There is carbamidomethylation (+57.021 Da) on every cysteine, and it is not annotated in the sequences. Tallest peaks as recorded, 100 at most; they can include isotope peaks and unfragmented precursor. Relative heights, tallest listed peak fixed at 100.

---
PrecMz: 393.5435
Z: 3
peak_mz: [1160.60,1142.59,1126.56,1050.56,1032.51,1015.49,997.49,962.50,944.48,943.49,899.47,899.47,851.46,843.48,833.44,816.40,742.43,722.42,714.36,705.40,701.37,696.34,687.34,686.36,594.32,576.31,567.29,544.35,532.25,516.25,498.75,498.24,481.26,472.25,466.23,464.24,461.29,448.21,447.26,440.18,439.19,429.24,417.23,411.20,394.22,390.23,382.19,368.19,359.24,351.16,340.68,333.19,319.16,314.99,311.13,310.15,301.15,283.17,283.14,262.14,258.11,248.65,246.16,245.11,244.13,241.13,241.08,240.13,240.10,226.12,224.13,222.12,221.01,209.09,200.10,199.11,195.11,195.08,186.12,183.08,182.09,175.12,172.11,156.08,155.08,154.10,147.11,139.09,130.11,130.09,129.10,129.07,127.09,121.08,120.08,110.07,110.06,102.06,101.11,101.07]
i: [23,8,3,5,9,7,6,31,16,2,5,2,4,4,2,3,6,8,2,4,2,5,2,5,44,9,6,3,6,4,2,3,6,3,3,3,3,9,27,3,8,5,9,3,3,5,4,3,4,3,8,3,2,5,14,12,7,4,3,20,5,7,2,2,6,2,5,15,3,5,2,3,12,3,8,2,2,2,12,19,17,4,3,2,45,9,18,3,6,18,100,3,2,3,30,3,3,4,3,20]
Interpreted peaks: 129.10 = y1-H2O, 594.32 = y5, 962.50 = y8-NH3, 120.08 = Imm-F, 447.26 = y4, 262.14 = y2, 101.07 = a1, 183.08 = b2-NH3, 130.09 = y1-NH3, 147.11 = y1, 182.09 = b2-H2O, 311.13 = b3-NH3, 186.12 = int(GK), 310.15 = b3-H2O, 1032.51 = b9, 576.31 = y5-H2O, 417.23 = y7-H2O²⁺, 200.10 = b2, 439.19 = b4-H2O, 722.42 = y6, 301.15 = int(GKD), 481.26 = y8-H2O²⁺, 130.11 = y1-H2O iso1, 244.13 = y2-H2O, 567.29 = b5-H2O, 899.47 = b8-H2O, 429.24 = y4-H2O, 1050.56 = y9, 390.23 = y3, 258.11 = int(QE), 102.06 = Imm-E, 705.40 = y6-NH3, 851.46 = y7, 172.11 = a2, 101.11 = Imm-K, 240.10 = int(QE-H2O), 333.19 = int(KFG), 121.08 = Imm-F iso1, 461.29 = int(KFGK), 245.11 = y2-NH3, 224.13 = y4²⁺, 714.36 = b6-H2O
Proposed peptide: QAQEKFGKDK
Posterior probability: 0.99
Lower-ranked matches: -
Mods: none | Chemical formula: C51H83N15O17 | Precursor mass error: -0.4 ppm | Matched intensity: 63% | Backbone bonds with an ion: 9 of 9 | From protein: Lactotransferrin (LTF, P02788) | Position in protein: 292-301 | Protein's organism: Homo sapiens | Observed mass: 1177.609 Da

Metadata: The sample was taken from Homo sapiens. Affinity-based chemoproteomics was used to find protein targets of the G9a/GLP inhibitor UNC0638 and its inactive control UNC0737. A biotinylated UNC0638 analogue on streptavidin beads enriched binders from MCF7 or PBMC lysates pre-incubated with DMSO, UNC0638 or UNC0737 as competitors. Recorded for this sample: strain: peripheral blood mononuclear cells; material: whole cell lysate; extract: affinity pull-down on immobilised UNC0965 (biotinylated UNC0638). The protein sample was treated with trypsin for digestion. Which instrument? Q Exactive. Peaks come from MaxQuant's processed lists, in which most multiply charged fragments are given as 1+.